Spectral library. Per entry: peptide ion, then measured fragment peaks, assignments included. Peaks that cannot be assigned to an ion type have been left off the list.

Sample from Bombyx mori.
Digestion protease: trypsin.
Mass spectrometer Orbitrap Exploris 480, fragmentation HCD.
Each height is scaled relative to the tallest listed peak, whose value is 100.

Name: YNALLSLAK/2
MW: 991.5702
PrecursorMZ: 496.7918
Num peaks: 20
129.102 11 y1-H2O+
130.086 5 y1-NH3+
136.076 100 immonium Y
147.113 12 y1+
185.129 4 int(AL)
201.124 16 y2-NH3+
218.150 14 y2+
250.120 5 a2+
261.088 9 b2-NH3+
278.114 25 b2+
299.173 5 int(NAL)
314.208 5 y3-NH3+
331.234 5 y3+
349.151 8 b3+
385.249 6 int(ALLS)
418.269 17 y4+
531.352 22 y5+
644.437 12 y6+
715.474 18 y7+
829.515 13 y8+
Reliability: 99%